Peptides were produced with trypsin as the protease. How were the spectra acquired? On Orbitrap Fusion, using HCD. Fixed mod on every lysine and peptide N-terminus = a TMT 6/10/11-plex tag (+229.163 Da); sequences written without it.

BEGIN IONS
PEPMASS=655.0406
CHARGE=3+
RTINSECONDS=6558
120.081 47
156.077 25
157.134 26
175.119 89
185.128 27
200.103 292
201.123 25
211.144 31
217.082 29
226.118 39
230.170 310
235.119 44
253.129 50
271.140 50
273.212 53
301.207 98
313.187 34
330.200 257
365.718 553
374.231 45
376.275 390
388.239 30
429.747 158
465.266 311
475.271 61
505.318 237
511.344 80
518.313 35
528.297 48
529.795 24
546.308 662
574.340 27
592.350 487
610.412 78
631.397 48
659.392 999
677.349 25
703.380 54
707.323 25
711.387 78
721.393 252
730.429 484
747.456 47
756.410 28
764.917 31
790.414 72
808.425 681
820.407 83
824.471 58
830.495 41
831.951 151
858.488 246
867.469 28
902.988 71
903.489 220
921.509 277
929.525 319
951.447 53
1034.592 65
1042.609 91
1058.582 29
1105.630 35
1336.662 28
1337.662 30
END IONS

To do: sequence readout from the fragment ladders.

With m/z 655.0406 and charge 3+, the precursor has a neutral mass of 1962.100 Da.

The y ladder begins at 19.018 (water plus a proton) and is read from the C-terminus:
y1 376.275: +357.257 = K(+229.16)
y2 505.318: +129.043 = E
y3 592.350: +87.032 = S
y4 721.393: +129.043 = E
y5 808.425: +87.032 = S
y6 921.509: +113.084 = L/I
y7 1034.592: +113.083 = L/I
y8 1105.630: +71.038 = A
The gap from the last y ion to the whole peptide (MH+) is 857.48, which corresponds to a gap, left open

b-ion ladder, read starting at the N-terminus, from a single proton (1.007):
b2 388.239: +387.232 = tentatively A + S, or G + T, after taking off the terminal +229.16, order unknown
b3 475.271: +87.032 = S
b4 546.308: +71.037 = A
b5 659.392: +113.084 = L/I
b6 730.429: +71.037 = A
b7 858.488: +128.059 = Q
b8 929.525: +71.037 = A
b9 1042.609: +113.084 = L/I

Together the steps give [387.232 Da]SALAQALLSESEK, with each open stretch written as its mass. Mass does not tell L from I, so L stands for either.

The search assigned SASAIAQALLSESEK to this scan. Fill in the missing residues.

The gap of 387.232 is [TMT6plex]-SA, calculated 387.232.
Total: 1962.104 Da calculated, 1962.100 Da from the precursor.

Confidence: confident
Fragment annotation: y1 376.275 | y2 505.318 | y3 592.350 | y4 721.393 | y5 808.425 | y6 921.509 | y7 1034.592 | y8 1105.630 | b2 388.239 | b3 475.271 | b4 546.308 | b5 659.392 | b6 730.429 | b7 858.488 | b8 929.525 | b9 1042.609 | y3-H2O 574.340 | y4-H2O 703.380 | y5-H2O 790.414 | b4-H2O 528.297 | a4 518.313 | a5 631.397 | a7 830.495 | internal AI-CO 157.134 | internal AI 185.128 | internal AQ 200.103 | internal LS 201.123 | internal SE 217.082 | internal AQA 271.140 | internal IAQ 313.187 | tag ion 230.170